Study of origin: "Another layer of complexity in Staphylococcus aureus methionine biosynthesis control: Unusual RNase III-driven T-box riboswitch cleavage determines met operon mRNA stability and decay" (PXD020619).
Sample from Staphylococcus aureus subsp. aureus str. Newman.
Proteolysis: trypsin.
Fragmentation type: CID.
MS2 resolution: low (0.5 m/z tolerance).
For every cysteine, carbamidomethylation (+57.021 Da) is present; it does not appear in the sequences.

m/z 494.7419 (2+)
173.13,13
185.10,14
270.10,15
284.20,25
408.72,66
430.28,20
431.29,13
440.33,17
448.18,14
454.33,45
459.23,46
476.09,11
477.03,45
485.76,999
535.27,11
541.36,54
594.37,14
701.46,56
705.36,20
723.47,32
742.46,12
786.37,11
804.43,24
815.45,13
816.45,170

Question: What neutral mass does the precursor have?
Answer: Evaluating 2 × (m/z − 1.00728) gives 987.469 Da.

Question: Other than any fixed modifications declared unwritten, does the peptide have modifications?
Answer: Yes, list a heavy SILAC label on R9.

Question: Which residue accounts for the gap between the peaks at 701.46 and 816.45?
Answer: Gap 114.99: aspartate (D), residue mass 115.03.

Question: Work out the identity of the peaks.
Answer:
b2	173.13
b3-H2O	270.10
y2	284.20
y7 2+	408.72
b4-H2O	430.28
b4	448.18
y4	454.33
y8 2+	459.23
precursor-H2O 2+	485.76
y5	541.36
y6	701.46
b7	705.36
b8-H2O	786.37
b8	804.43
y7	816.45

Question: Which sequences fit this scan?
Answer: ATDCSGLVR[Label:13C(6)15N(4)]
Match probability: 99%
Other contenders: none